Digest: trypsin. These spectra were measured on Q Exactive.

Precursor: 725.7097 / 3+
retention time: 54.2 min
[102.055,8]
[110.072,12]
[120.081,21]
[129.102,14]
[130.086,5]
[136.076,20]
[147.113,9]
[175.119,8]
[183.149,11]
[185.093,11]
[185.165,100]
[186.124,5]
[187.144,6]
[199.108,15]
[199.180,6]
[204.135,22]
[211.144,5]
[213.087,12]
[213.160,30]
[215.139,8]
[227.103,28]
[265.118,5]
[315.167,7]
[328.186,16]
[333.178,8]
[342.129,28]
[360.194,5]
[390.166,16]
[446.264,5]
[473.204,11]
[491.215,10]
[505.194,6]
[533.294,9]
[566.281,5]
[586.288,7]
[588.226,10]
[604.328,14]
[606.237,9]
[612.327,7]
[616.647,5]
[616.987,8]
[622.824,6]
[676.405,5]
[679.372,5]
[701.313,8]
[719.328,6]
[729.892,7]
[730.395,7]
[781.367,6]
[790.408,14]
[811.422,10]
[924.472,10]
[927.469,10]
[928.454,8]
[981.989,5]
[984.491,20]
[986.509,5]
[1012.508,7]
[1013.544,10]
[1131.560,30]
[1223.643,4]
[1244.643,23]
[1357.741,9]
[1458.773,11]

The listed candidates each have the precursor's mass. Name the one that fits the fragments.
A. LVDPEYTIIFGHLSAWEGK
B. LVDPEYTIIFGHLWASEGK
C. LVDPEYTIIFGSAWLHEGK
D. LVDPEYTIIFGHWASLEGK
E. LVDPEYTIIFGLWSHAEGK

D, that is, LVDPEYTIIFGHWASLEGK. A count of matched b and y ions gives 20 for A, 20 for B, 19 for C, 22 for D and 19 for E.

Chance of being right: 99%
Fragment matches:
y1	147.113
y2	204.135
y3	333.178
y4	446.264
y5	533.294
y6	604.328
y7	790.408
y8	927.469
y9	984.491
y10	1131.560
y10 2+	566.281
y11	1244.643
y11 2+	622.824
y12	1357.741
y12 2+	679.372
y13	1458.773
y13 2+	729.892
y14 2+	811.422
y16 2+	924.472
y16 3+	616.647
y17 2+	981.989
b2	213.160
b3	328.186
y1-H2O	129.102
y1-NH3	130.086
y2-H2O	186.124
y3-H2O	315.167
a2	185.165
DP-CO internal	185.093
TI-CO internal	187.144
PE-CO internal	199.108
DP internal	213.087
TI internal	215.139
PE internal	227.103
YT internal	265.118
DPE internal	342.129
PEY internal	390.166
PEYT internal	491.215
DPEY internal	505.194
immonium E	102.055
immonium H	110.072
immonium F	120.081
immonium Y	136.076
y16 3+ isotope	616.987
y13 2+ isotope	730.395